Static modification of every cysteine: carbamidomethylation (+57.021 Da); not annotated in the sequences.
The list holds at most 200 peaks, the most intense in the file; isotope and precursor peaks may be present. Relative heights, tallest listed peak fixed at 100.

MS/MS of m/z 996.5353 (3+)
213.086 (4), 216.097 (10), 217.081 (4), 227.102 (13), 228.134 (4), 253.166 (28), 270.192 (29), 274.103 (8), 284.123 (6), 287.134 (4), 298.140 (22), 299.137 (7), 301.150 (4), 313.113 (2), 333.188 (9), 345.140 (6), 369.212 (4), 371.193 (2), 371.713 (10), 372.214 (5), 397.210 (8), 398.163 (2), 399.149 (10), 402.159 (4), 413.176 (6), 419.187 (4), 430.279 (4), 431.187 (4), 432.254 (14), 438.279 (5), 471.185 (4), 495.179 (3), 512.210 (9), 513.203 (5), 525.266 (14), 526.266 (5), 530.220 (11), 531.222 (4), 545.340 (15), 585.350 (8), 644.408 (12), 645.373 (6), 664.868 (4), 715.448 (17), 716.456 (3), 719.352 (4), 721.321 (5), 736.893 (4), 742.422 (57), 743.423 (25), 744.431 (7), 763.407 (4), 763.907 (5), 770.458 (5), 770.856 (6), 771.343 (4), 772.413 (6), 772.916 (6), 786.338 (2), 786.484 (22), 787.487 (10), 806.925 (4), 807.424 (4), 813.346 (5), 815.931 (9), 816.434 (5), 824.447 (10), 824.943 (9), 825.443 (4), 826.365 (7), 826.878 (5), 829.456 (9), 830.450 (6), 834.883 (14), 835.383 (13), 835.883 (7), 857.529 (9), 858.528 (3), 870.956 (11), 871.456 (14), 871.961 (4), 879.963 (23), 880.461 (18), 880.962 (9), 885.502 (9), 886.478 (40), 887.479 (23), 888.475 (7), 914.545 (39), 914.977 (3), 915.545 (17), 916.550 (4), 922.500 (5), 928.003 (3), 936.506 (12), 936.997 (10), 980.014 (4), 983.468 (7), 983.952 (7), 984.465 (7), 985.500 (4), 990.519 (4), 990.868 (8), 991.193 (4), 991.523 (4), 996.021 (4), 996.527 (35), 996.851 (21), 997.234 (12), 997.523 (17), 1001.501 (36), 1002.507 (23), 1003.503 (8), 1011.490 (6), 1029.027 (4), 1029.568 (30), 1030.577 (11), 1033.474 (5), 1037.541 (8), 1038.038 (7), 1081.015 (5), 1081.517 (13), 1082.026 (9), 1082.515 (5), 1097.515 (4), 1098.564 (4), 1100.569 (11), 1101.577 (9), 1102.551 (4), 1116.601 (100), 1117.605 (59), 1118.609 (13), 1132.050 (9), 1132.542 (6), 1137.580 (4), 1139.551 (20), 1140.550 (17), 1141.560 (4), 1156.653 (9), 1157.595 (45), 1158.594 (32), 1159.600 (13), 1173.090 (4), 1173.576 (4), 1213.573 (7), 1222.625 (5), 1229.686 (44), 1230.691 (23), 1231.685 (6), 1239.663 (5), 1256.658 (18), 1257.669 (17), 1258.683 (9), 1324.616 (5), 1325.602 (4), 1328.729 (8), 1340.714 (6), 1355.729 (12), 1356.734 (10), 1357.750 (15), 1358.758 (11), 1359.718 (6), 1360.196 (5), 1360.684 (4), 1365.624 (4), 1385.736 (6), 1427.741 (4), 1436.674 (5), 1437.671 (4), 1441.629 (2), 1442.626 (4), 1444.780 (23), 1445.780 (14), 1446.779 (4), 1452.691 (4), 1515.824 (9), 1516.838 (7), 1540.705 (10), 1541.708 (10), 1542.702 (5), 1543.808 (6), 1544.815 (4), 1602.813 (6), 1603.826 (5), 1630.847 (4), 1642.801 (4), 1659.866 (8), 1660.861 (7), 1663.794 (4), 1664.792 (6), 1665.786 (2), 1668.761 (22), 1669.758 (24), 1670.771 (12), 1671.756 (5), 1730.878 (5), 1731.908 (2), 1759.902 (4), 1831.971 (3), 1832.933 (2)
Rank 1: LRPAFGKDGTITAGSASQISDGAAAVIVASR
Probability correct: 99%
Close rivals: none in contention
Modified residues: none; Molecular formula: C128H215N39O43; Mass error: +0.2 ppm; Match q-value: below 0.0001; Precursor neutral mass: 2986.584 Da; Order taken from the database: L1-R2, P3-A4, G6-K7, G9-I11, A29-R31
Ion assignments: {"333.19": "y3", "432.25": "y4", "545.34": "y5", "644.41": "y6", "715.45": "y7", "786.48": "y8", "857.53": "y9", "914.55": "y10", "1029.57": "y11", "1116.60": "y12", "1229.69": "y13", "1357.75": "y14", "1444.78": "y15", "1515.82": "y16", "1602.81": "y17", "1659.87": "y18", "1730.88": "y19", "1831.97": "y20", "1359.72": "y29++", "270.19": "b2", "438.28": "b4", "585.35": "b5", "770.46": "b7", "885.50": "b8", "1156.65": "b11", "1328.73": "b13", "664.87": "b13++", "1385.74": "b14", "736.89": "b15++", "1543.81": "b16", "772.41": "b16++", "1630.85": "b17", "815.93": "b17++", "879.96": "b18++", "936.51": "b19++", "980.01": "b20++", "1037.54": "b21++", "1340.71": "y14-NH3", "1427.74": "y15-NH3", "1100.57": "y24-H2O++", "253.17": "b2-NH3", "1239.66": "b12-H2O", "763.41": "b16-H2O++", "763.91": "b16-NH3++", "806.93": "b17-H2O++", "870.96": "b18-H2O++", "871.46": "b18-NH3++", "928.00": "b19-NH3++", "1029.03": "b21-NH3++", "990.52": "prec-H2O+++", "990.87": "prec-NH3+++", "216.10": "int. SQ", "274.10": "int. DGT", "287.13": "int. ASQ", "301.15": "int. GKD", "716.46": "y7 13C", "772.92": "b16++ 13C", "787.49": "y8 13C", "807.42": "b17-H2O++ 13C", "816.43": "b17++ 13C", "858.53": "y9 13C", "871.96": "b18-NH3++ 13C", "880.46": "b18++ 13C", "880.96": "b18++ 13C2", "915.55": "y10 13C", "916.55": "y10 13C2", "1030.58": "y11 13C", "1038.04": "b21++ 13C", "1117.61": "y12 13C", "1118.61": "y12 13C2", "1230.69": "y13 13C", "1231.69": "y13 13C2", "1358.76": "y14 13C", "1445.78": "y15 13C", "1446.78": "y15 13C2", "1516.84": "y16 13C", "1544.82": "b16 13C", "1603.83": "y17 13C", "1660.86": "y18 13C"}

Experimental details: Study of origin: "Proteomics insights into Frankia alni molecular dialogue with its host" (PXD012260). The sample was sourced from Frankia alni ACN14a. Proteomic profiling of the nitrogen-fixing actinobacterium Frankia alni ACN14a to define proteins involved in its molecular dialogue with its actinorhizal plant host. The sample: strain: ACN14a. Cleavage enzyme: trypsin. Spectra from Q Exactive.